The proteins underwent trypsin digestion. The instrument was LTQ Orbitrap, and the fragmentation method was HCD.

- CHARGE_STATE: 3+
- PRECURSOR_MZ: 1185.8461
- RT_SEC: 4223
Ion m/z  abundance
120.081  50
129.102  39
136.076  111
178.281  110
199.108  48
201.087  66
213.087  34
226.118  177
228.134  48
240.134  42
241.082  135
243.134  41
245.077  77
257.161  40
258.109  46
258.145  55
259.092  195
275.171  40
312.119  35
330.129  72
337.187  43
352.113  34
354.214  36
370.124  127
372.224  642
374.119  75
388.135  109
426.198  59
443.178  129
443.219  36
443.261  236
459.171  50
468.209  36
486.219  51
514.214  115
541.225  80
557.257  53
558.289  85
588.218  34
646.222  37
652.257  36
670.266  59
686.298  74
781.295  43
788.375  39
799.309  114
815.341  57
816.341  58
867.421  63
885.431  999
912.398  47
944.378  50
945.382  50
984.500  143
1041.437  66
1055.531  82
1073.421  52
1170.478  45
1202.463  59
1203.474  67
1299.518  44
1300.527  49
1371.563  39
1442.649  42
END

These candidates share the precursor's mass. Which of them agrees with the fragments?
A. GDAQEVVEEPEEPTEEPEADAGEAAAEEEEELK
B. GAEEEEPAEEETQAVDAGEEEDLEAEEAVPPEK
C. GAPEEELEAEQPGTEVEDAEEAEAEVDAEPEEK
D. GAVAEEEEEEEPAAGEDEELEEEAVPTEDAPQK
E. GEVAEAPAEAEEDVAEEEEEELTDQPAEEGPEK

D, peptide GAVAEEEEEEEPAAGEDEELEEEAVPTEDAPQK.

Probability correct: 99%
Marked peaks:
- y1-H2O, 129.102
- internal PT, 199.108
- internal AE, 201.087
- internal PQ, 226.118
- b3, 228.134
- internal PAA, 240.134
- internal EE-H2O, 241.082
- internal EL, 243.134
- internal ED, 245.077
- y2-H2O, 257.161
- internal AGE, 258.109
- y2-NH3, 258.145
- internal EE, 259.092
- y2, 275.171
- internal AEE-H2O, 312.119
- internal AEE, 330.129
- y3-H2O, 354.214
- internal EEE-H2O, 370.124
- y3, 372.224
- internal EDE, 374.119
- internal EEE, 388.135
- internal PAAGE, 426.198
- internal PTED, 443.178
- y8^2, 443.219
- y4, 443.261
- internal AEEE, 459.171
- internal PTEDA, 514.214
- internal PAAGED, 541.225
- b6, 557.257
- y5, 558.289
- b7, 686.298
- y7, 788.375
- b8, 815.341
- b8 13C, 816.341
- y8-H2O, 867.421
- y8, 885.431
- b9, 944.378
- b9 13C, 945.382
- y9, 984.500
- y10, 1055.531
- b10, 1073.421
- b11, 1202.463
- b11 13C, 1203.474
- b12, 1299.518
- b12 13C, 1300.527
- y13, 1442.649